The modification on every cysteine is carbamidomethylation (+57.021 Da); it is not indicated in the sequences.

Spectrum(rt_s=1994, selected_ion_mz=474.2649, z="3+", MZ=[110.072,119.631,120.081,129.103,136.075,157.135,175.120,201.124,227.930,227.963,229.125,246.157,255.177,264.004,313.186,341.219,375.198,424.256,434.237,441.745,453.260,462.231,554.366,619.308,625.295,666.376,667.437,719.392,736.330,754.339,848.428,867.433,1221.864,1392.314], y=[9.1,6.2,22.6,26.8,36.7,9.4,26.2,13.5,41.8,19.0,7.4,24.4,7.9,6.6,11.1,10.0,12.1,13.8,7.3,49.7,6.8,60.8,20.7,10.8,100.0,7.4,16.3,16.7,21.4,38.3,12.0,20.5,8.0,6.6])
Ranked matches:
1. IKAIQLEYSEAR, 99%
Calculated mass: 1419.7722 Da
Mass error: +0.5 ppm
Observed mass: 1419.773 Da
Stretches of unproven order: I1-Q5
Ions assigned: 136.075 -> Imm-Y, 175.120 -> y1, 229.125 -> y2-NH3, 246.157 -> y2, 313.186 -> internal AIQ, 375.198 -> y3, 462.231 -> y4, 554.366 -> b5, 625.295 -> y5, 736.330 -> y6-H2O, 754.339 -> y6, 867.433 -> y7

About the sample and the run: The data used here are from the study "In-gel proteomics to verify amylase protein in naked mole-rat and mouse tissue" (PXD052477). The study covers Mus musculus and Heterocephalus glaber. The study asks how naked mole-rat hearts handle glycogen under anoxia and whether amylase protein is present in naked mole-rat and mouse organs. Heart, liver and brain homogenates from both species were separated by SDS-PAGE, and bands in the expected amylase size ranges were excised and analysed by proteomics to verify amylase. Tissue homogenized in RIPA, SDS-PAGE, gel bands (22-65 kDa) excised, reduced, alkylated, trypsin digested, StageTip cleanup; nanoLC C18 on Orbitrap Exploris 480 with FAIMS (-40/-60 V), DDA top 12. Experimental condition: extract: in-gel tryptic digest. The protease used was trypsin. Acquisition: HCD on Orbitrap Exploris 480.